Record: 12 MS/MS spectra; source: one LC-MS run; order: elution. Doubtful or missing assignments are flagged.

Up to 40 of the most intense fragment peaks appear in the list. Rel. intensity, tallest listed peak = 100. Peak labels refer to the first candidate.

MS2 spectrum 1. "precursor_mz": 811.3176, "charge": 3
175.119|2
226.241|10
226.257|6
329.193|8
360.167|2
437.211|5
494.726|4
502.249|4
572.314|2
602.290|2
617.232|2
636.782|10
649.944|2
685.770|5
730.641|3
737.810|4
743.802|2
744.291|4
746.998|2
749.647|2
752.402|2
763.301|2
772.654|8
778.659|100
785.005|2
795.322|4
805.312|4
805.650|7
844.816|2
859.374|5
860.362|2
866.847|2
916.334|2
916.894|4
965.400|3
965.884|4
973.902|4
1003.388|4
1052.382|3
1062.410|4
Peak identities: 175.119 -> y1 +R, 329.193 -> y3 +PG, 602.290 -> y6 +SGE, 437.211 -> y8^2+ +RD, 494.726 -> y9^2+ +D, 685.770 -> y12^2+ +S(+79.97)QS, 744.291 -> y19^3+, 763.301 -> y20^3+ +G, 617.232 -> b6, 860.362 -> b8 +KD, 1062.410 -> b10 +SD, 1052.382 -> b19^2+, 636.782 -> y12-H3PO4^2+, 737.810 -> y14-H3PO4^2+, 795.322 -> y15-H3PO4^2+, 859.374 -> y16-H3PO4^2+, 916.894 -> y17-H3PO4^2+, 973.902 -> y18-H3PO4^2+, 866.847 -> b16-H3PO4^2+, 1003.388 -> b19-H3PO4^2+, 778.659 -> precursor-H3PO4^3+, 805.312 -> precursor-H2O^3+, 805.650 -> precursor-NH3^3+
Possible peptides:
1. SGGWNDKDSDS(+79.97)QSDRDSGEPGR [60%]
2. SGGWNDKDSDSQS(+79.97)DRDSGEPGR [40%]
Measured neutral mass: 2430.931 Da

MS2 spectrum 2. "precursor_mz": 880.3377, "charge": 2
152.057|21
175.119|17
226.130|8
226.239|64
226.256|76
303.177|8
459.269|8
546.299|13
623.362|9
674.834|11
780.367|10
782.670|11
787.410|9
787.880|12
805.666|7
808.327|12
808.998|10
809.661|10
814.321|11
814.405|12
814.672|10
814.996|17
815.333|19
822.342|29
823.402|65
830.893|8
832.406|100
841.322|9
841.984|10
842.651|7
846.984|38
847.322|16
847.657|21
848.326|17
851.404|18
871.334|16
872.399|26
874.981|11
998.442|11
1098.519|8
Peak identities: 175.119 -> y1 +R, 303.177 -> y2 +Q, 459.269 -> y4 +GV, 546.299 -> y5 +S, 780.367 -> y7 +SM(+15.99), 851.404 -> y8 +A, 998.442 -> y9 +M(+15.99), 787.410 -> y8-CH4SO, 871.334 -> precursor-H2O^2+
Possible peptides:
1. QDSS(+79.97)TYM(+15.99)ASM(+15.99)SGVQR [50%]
2. QDSST(+79.97)YM(+15.99)ASM(+15.99)SGVQR [20%]
3. QDS(+79.97)STYM(+15.99)ASM(+15.99)SGVQR [15%]
4. QDSSTY(+79.97)M(+15.99)ASM(+15.99)SGVQR [5%]
Measured neutral mass: 1758.661 Da

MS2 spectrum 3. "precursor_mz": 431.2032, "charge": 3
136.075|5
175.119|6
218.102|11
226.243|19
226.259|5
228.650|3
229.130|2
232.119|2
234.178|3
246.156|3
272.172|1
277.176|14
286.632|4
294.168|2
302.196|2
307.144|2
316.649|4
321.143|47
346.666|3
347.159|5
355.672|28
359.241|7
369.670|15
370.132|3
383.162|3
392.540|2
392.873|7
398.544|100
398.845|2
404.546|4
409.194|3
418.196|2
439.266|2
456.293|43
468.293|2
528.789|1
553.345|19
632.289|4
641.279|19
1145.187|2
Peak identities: 175.119 -> y1 +R, 246.156 -> y2 +A, 359.241 -> y3 +L, 456.293 -> y4 +P, 228.650 -> y4^2+, 553.345 -> y5 +P, 277.176 -> y5^2+, 294.168 -> b2 +HR, 409.194 -> b3 +D, 286.632 -> b4^2+ +Y, 370.132 -> b5^2+ +S(+79.97), 229.130 -> y2-NH3, 439.266 -> y4-NH3, 528.789 -> y9-H3PO4^2+, 641.279 -> b5-H3PO4, 321.143 -> b5-H3PO4^2+, 369.670 -> b6-H3PO4^2+, 418.196 -> b7-H3PO4^2+, 398.544 -> precursor-H3PO4^3+, 136.075 -> imm. Y
Possible peptides:
1. HRDYS(+79.97)PPLAR [99%]
Modified residues: phosphorylation on S5
Measured neutral mass: 1290.588 Da

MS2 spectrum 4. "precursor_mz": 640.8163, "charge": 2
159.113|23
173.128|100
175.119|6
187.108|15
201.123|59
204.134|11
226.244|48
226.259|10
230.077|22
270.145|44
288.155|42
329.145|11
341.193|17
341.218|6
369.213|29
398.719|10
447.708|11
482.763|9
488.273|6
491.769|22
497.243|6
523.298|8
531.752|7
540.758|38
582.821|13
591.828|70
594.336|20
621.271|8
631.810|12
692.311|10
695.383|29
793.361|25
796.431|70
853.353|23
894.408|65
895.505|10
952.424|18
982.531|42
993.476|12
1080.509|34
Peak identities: 204.134 -> y2 +GK, 341.193 -> y3 +H, 621.271 -> y5 +S(+79.97)L, 692.311 -> y6 +A, 793.361 -> y7 +T, 894.408 -> y8 +T, 447.708 -> y8^2+, 993.476 -> y9 +V, 497.243 -> y9^2+, 1080.509 -> y10 +S, 540.758 -> y10^2+, 201.123 -> b2 +SL, 288.155 -> b3 +S, 488.273 -> b5 +VT, 187.108 -> y2-NH3, 523.298 -> y5-H3PO4, 594.336 -> y6-H3PO4, 695.383 -> y7-H3PO4, 796.431 -> y8-H3PO4, 398.719 -> y8-H3PO4^2+, 895.505 -> y9-H3PO4, 982.531 -> y10-H3PO4, 491.769 -> y10-H3PO4^2+, 531.752 -> y10-H2O^2+, 270.145 -> b3-H2O, 369.213 -> b4-H2O, 173.128 -> a2, 591.828 -> precursor-H3PO4^2+, 631.810 -> precursor-H2O^2+
Possible peptides:
1. SLSVTTAS(+79.97)LHGK [99%]
Modified residues: phosphorylation on S8
Measured neutral mass: 1279.618 Da

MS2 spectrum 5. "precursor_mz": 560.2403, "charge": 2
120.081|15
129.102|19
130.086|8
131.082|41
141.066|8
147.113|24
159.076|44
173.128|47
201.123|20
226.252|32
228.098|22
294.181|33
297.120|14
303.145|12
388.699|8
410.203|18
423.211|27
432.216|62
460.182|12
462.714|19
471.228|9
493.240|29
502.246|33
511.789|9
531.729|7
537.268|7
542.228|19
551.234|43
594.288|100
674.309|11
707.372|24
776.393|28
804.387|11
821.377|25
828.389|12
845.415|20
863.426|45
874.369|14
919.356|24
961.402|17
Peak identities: 147.113 -> y1 +K, 294.181 -> y2 +F, 537.268 -> y4 +NE, 594.288 -> y5 +G, 707.372 -> y6 +L, 874.369 -> y7 +S(+79.97), 961.402 -> y8 +S, 531.729 -> y9^2+ +T, 159.076 -> b2 +GT, 129.102 -> y1-H2O, 130.086 -> y1-NH3, 776.393 -> y7-H3PO4, 388.699 -> y7-H3PO4^2+, 863.426 -> y8-H3PO4, 432.216 -> y8-H3PO4^2+, 141.066 -> b2-H2O, 228.098 -> b3-H2O, 131.082 -> a2, 551.234 -> precursor-H2O^2+, 120.081 -> imm. F
Possible peptides:
1. GTSS(+79.97)LGNEFK [99%]
Modified residues: phosphorylation on S4
Measured neutral mass: 1118.466 Da

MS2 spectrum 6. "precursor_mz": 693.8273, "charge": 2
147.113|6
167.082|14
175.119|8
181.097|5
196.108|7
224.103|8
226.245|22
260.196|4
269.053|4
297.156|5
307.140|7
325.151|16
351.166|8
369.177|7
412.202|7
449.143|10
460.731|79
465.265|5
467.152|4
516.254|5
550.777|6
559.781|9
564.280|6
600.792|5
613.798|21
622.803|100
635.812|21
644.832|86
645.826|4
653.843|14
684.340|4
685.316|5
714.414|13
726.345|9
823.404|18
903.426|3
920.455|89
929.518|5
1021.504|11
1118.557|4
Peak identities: 147.113 -> y1 +K, 260.196 -> y2 +L, 564.280 -> y5 +SGC(+57.02), 644.832 -> precursor-H3PO4^2+, 685.316 -> precursor-NH3^2+
Possible peptides:
1. S(+79.97)RSVEALSGC(+57.02)LK [75%]
2. SRS(+79.97)VEALSGC(+57.02)LK [10%]
Measured neutral mass: 1385.640 Da

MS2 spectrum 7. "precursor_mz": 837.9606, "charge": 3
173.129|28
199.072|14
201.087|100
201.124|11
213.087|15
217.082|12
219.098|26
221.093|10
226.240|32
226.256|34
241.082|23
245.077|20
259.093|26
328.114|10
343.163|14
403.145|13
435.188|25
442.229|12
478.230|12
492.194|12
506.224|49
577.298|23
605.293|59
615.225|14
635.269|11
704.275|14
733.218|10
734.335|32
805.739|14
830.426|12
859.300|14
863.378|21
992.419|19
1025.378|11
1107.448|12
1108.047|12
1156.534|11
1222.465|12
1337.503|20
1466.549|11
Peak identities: 219.098 -> y2 +EA, 492.194 -> y5 +GSE, 221.093 -> b2 +YG, 435.188 -> b4 +VD, 506.224 -> b5 +A, 605.293 -> b6 +V, 734.335 -> b7 +E, 863.378 -> b8 +E, 992.419 -> b9 +E, 1107.448 -> b10 +D, 1222.465 -> b11 +D, 1337.503 -> b12 +D, 1466.549 -> b13 +E, 201.087 -> y2-H2O, 704.275 -> y7-H3PO4, 478.230 -> a5, 577.298 -> a6, 199.072 -> int. SE-H2O, 217.082 -> int. SE, 241.082 -> int. EE-H2O, 245.077 -> int. ED, 259.093 -> int. EE, 343.163 -> int. GVDA, 403.145 -> int. EGSE
Possible peptides:
1. YGVDAVEEEDDDEDET(+79.97)EGSEEA [75%]
2. YGVDAVEEEDDDEDETEGS(+79.97)EEA [25%]
Measured neutral mass: 2510.860 Da

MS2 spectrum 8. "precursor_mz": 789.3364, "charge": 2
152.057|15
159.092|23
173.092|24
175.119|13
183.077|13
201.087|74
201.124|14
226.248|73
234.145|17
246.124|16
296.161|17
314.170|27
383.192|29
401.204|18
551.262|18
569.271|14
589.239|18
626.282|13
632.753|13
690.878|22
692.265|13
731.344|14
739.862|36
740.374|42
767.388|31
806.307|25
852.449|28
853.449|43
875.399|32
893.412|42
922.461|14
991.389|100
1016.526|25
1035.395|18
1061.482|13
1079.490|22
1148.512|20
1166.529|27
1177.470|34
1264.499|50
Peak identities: 234.145 -> y2 +SK, 692.265 -> y6, 806.307 -> y7 +N, 991.389 -> y9 +GQ, 1177.470 -> y10 +W, 589.239 -> y10^2+, 1264.499 -> y11 +S, 632.753 -> y11^2+, 201.087 -> b2 +EA, 314.170 -> b3 +I, 401.204 -> b4 +S, 893.412 -> y9-H3PO4, 1079.490 -> y10-H3PO4, 1166.529 -> y11-H3PO4, 183.077 -> b2-H2O, 296.161 -> b3-H2O, 383.192 -> b4-H2O, 569.271 -> b5-H2O, 173.092 -> a2, 201.124 -> int. IS, 159.092 -> imm. W
Possible peptides:
1. EAISWGQNGSS(+79.97)FSK [55%]
2. EAISWGQNGS(+79.97)SFSK [35%]
3. EAISWGQNGSSFS(+79.97)K [10%]
Measured neutral mass: 1576.658 Da

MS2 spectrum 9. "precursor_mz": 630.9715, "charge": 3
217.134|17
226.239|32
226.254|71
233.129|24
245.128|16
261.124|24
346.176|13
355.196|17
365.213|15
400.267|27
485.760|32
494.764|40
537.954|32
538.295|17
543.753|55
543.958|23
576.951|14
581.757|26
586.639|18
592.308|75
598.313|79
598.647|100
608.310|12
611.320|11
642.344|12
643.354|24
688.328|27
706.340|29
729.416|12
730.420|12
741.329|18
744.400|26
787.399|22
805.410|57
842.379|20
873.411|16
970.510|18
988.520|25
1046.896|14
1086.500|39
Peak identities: 400.267 -> y3 +PRK, 741.329 -> y6 +SSS(+79.97), 842.379 -> y7 +T, 1086.500 -> y9 +PF, 543.753 -> y9^2+, 261.124 -> b2 +YP, 706.340 -> b7, 805.410 -> b8 +V, 643.354 -> y6-H3PO4, 744.400 -> y7-H3PO4, 988.520 -> y9-H3PO4, 494.764 -> y9-H3PO4^2+, 688.328 -> b7-H2O, 787.399 -> b8-H2O, 233.129 -> a2, 598.313 -> precursor-H3PO4^3+, 217.134 -> int. PF-CO, 245.128 -> int. PF, 346.176 -> int. PFT, 355.196 -> int. PSGI, 598.647 -> precursor-H3PO4^3+ isotope
Possible peptides:
1. YPSGISTVPFTSSS(+79.97)PRK [75%]
2. YPSGISTVPFTSS(+79.97)SPRK [10%]
Measured neutral mass: 1889.893 Da

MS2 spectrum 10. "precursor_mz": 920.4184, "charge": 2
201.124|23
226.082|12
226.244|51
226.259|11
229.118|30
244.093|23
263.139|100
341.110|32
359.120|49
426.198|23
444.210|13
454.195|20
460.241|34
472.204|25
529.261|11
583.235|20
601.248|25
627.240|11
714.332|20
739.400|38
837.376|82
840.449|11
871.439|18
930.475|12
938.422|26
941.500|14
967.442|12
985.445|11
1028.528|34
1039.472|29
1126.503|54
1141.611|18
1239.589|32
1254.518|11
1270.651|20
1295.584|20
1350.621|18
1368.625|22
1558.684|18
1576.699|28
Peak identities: 460.241 -> y4, 627.240 -> y5 +S(+79.97), 837.376 -> y7 +PL, 938.422 -> y8 +T, 1039.472 -> y9 +T, 1126.503 -> y10 +S, 1239.589 -> y11 +L, 1368.625 -> y12 +E, 244.093 -> b2 +EN, 359.120 -> b3 +D, 472.204 -> b4 +I, 601.248 -> b5 +E, 714.332 -> b6 +L, 529.261 -> y5-H3PO4, 739.400 -> y7-H3PO4, 840.449 -> y8-H3PO4, 941.500 -> y9-H3PO4, 1028.528 -> y10-H3PO4, 1141.611 -> y11-H3PO4, 1270.651 -> y12-H3PO4, 1350.621 -> y12-H2O, 226.082 -> b2-H2O, 341.110 -> b3-H2O, 454.195 -> b4-H2O, 583.235 -> b5-H2O, 985.445 -> b9-H2O, 444.210 -> a4, 201.124 -> int. LS, 229.118 -> int. DI
Possible peptides:
1. ENDIELSTTPLS(+79.97)PSEK [98%]
Modified residues: phosphorylation on S12
Measured neutral mass: 1838.822 Da

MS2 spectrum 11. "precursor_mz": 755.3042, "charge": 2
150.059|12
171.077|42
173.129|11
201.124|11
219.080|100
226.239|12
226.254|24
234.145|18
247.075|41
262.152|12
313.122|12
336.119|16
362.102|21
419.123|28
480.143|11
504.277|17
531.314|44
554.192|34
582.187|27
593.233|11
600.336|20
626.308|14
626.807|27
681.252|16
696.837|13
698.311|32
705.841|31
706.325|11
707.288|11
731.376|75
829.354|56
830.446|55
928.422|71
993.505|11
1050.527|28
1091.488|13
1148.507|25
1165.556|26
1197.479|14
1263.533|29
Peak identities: 234.145 -> y2 +SK, 531.314 -> y5 +PSL, 698.311 -> y6 +S(+79.97), 829.354 -> y7 +M, 928.422 -> y8 +V, 1091.488 -> y9 +Y, 1148.507 -> y10 +G, 1263.533 -> y11 +D, 247.075 -> b2 +DM, 362.102 -> b3 +D, 419.123 -> b4 +G, 582.187 -> b5 +Y, 681.252 -> b6 +V, 600.336 -> y6-H3PO4, 731.376 -> y7-H3PO4, 830.446 -> y8-H3PO4, 993.505 -> y9-H3PO4, 1050.527 -> y10-H3PO4, 1165.556 -> y11-H3PO4, 219.080 -> a2, 554.192 -> a5, 173.129 -> int. SL-CO, 201.124 -> int. SL, 336.119 -> int. DGY
Possible peptides:
1. DMDGYVMS(+79.97)PSLSK [98%]
Modified residues: phosphorylation on S8
Measured neutral mass: 1508.594 Da

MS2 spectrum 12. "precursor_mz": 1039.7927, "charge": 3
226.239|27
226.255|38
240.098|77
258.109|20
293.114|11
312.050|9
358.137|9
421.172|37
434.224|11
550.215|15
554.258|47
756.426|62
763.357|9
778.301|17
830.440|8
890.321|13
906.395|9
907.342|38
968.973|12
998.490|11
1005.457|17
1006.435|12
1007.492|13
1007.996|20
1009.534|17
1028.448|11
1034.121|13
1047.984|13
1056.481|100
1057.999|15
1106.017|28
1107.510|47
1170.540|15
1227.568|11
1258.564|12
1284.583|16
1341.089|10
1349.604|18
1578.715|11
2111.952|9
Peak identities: 434.224 -> y4, 756.426 -> y7 +PPK, 1107.510 -> y10 +PSS(+79.97), 554.258 -> y10^2+, 1578.715 -> y15, 2111.952 -> y20, 1056.481 -> y20^2+, 1106.017 -> y21^2+ +V, 1170.540 -> y22^2+ +E, 1227.568 -> y23^2+ +N, 1284.583 -> y24^2+ +N, 258.109 -> b2 +(+42.01)-SQ, 421.172 -> b3 +Y, 550.215 -> b4 +E, 778.301 -> b6 +NN, 907.342 -> b7 +E, 906.395 -> y8-NH3, 1009.534 -> y10-H3PO4, 1007.492 -> y20-H3PO4^2+, 240.098 -> b2-H2O, 890.321 -> b7-NH3, 1034.121 -> precursor-NH3^3+, 293.114 -> int. YE, 358.137 -> int. ENN, 1007.996 -> y20-H3PO4^2+ isotope
Possible peptides:
1. (+42.01)-SQYENNEVPYSSVGADEVPSS(+79.97)PPKATDK [75%]
2. (+42.01)-SQYENNEVPYSSVGADEVPS(+79.97)SPPKATDK [10%]
Measured neutral mass: 3116.356 Da

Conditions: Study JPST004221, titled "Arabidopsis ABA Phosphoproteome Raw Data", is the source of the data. The sample was sourced from Arabidopsis thaliana. Conditions of this sample: strain: Col-0; genotype: wild type; material: root; treatment: abscisic acid (ABA); dose: 50 µM; time: 0 min; extract: phosphopeptide enrichment (HAMMOC). The sample was digested using trypsin. Precursors were fragmented using HCD; instrument: Q Exactive.